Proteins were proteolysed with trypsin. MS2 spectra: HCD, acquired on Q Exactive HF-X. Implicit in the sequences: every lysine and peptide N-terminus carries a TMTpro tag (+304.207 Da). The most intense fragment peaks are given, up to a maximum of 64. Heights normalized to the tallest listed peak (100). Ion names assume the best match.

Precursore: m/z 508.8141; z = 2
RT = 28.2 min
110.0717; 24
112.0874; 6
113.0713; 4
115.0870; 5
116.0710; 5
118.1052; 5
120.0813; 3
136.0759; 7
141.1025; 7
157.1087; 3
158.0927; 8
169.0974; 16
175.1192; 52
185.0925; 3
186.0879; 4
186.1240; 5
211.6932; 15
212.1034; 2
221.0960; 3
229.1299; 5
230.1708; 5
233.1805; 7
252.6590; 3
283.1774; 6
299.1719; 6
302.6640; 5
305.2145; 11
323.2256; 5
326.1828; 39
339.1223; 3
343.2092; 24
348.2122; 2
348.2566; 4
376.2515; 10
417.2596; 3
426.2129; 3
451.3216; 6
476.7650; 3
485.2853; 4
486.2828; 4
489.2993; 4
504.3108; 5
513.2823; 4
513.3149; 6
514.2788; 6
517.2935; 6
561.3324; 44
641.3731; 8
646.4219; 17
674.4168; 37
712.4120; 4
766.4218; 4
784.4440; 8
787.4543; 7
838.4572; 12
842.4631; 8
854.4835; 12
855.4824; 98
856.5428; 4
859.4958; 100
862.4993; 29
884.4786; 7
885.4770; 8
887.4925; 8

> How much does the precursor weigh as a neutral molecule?
It comes to 1015.614 Da, via (m/z − 1.00728) × 2.

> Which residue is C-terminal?
R, arginine.

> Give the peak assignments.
[(175.1192, "y(1) +R"), (343.2092, "y(3) +PA"), (513.3149, "y(5) +GI"), (641.3731, "y(6) +Q"), (376.2515, "b(1) +A"), (504.3108, "b(2) +Q"), (561.3324, "b(3) +G"), (674.4168, "b(4) +I"), (157.1087, "y(1)-H2O"), (158.0927, "y(1)-NH3"), (229.1299, "y(2)-NH3"), (326.1828, "y(3)-NH3"), (348.2566, "a(1)"), (646.4219, "a(4)"), (299.1719, "internal QGI"), (112.0874, "imm. R-NH3"), (305.2145, "tag ion")]

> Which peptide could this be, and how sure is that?
AQGIPAR
Assignment confidence: 0.95

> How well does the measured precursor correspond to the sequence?
The calculated m/z is 508.8122, so the error is +3.7 ppm.

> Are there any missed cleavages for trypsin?
Count: 0.